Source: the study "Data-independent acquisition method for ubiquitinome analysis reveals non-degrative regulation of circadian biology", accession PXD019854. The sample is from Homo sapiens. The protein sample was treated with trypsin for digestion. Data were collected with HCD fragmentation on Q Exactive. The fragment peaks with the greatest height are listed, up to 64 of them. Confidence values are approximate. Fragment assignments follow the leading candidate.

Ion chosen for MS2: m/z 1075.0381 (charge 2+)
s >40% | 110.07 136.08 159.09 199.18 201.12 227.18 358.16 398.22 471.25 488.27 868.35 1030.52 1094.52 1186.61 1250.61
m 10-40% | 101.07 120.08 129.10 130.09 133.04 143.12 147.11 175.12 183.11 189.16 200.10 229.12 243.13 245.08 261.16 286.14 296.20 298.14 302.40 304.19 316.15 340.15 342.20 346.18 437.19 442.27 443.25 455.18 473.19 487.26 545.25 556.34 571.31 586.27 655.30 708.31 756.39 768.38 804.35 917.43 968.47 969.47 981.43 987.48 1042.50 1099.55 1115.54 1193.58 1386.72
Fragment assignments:
Imm-H	110.07
y1-H2O	129.10
y1-NH3	130.09
Imm-C(cam)	133.04
Imm-Y	136.08
y1	147.11
a2	199.18
b2	227.18
y2	261.16
int. LDS-H2O	298.14
int. LDS	316.15
int. LED-H2O	340.15
int. LED	358.16
y3	398.22
int. IC[Carbamidomethyl]Y	437.19
b4	471.25
int. EDLD	473.19
y4	545.25
y5	708.31
b7-H2O	768.38
y6-CH4SO	804.35
y6	868.35
y7-CH4SO	917.43
y7	981.43
y8-CH4SO	1030.52
y8	1094.52
y10-CH4SO	1186.61
y9	1193.58
y10	1250.61
y12-CH4SO	1386.72
Putative peptide: ILEDLDSLGVLIC[Carbamidomethyl]YM[Oxidation]HNK [99%]
Modifications: carbamidomethylation on C13 and oxidation on M15 | Calculated mass: 2148.0595 Da | Precursor error: +1.0 ppm | Cleavages seen: 12 of 17 | Protein match: Acyl-coenzyme A thioesterase 9, mitochondrial (ACOT9, Q9Y305) | Organism: Homo sapiens | Observed mass: 2148.062 Da